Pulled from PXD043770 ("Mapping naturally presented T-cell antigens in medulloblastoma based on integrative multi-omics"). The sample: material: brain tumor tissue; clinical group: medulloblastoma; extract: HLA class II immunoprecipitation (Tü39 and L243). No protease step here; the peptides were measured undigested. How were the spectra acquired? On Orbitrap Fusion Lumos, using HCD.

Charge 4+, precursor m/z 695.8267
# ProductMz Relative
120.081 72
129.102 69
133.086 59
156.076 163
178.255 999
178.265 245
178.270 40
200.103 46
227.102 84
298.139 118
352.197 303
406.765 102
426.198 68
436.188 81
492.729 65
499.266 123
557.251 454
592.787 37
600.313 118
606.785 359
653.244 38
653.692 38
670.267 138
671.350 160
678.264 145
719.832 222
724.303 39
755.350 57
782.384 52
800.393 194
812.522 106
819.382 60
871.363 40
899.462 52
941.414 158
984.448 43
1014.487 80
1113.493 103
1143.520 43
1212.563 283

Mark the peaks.
m/z 156.076: y1 +H
m/z 352.197: y3 +PV
m/z 499.266: y4 +F
m/z 600.313: y5 +T
m/z 671.350: y6 +A
m/z 800.393: y7 +E
m/z 899.462: y8 +V
m/z 1014.487: y9 +D
m/z 1143.520: y10 +E
m/z 724.303: b6
m/z 871.363: b7 +F
m/z 436.188: b7 2+
m/z 984.448: b8 +L
m/z 492.729: b8 2+
m/z 1113.493: b9 +E
m/z 557.251: b9 2+
m/z 1212.563: b10 +V
m/z 606.785: b10 2+
m/z 719.832: b12 2+ +PE
m/z 755.350: b13 2+ +A
m/z 819.382: b14 2+ +Q
m/z 941.414: b16 2+ +ED
m/z 782.384: y7-H2O
m/z 200.103: internal AQ
m/z 227.102: internal PE
m/z 298.139: internal PEA
m/z 426.198: internal PEAQ
m/z 670.267: internal PEAQED
m/z 120.081: immonium F

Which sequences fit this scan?
REGDHEFLEVPEAQEDVEATFPVH
Match confidence: 99%
Lower-ranked matches: -

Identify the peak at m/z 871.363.
The signal at m/z 871.363 corresponds to b7, namely the first 7 residues (REGDHEF), charge 1+.

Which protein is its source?
Alpha-1B-glycoprotein (A1BG, P04217), residues 152 to 175.